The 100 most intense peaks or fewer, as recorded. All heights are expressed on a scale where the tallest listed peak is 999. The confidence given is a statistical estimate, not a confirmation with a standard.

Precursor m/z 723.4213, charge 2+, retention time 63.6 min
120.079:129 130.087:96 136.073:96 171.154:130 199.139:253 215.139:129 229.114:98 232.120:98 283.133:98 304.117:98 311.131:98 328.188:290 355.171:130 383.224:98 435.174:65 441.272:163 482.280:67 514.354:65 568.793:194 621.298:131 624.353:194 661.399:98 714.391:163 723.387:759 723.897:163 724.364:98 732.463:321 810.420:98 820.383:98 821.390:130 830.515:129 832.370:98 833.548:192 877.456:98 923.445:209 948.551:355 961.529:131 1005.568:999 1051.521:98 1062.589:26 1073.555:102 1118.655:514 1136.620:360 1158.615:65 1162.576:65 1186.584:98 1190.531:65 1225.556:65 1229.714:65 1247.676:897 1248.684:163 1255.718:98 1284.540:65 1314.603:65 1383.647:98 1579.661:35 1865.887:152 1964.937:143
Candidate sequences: {"VVELGDTAFIILR": "99%"}
PTMs: none | Calculated monoisotopic mass: 1444.8290 Da | Error: -0.6 ppm | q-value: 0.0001 | Stretches of unproven order: A8-F9, L12-R13
Assigned peaks:
- 120.079: immonium F
- 171.154: a2
- 199.139: b2
- 229.114: internal VE
- 328.188: b3
- 441.272: b4
- 514.354: y4
- 624.353: y11++
- 714.391: b7
- 732.463: y6
- 833.548: y7
- 948.551: y8
- 1005.568: y9
- 1118.655: y10
- 1158.615: b11
- 1229.714: y11-H2O
- 1247.676: y11
- 1248.684: y11 M+1

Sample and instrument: The protease here was trypsin.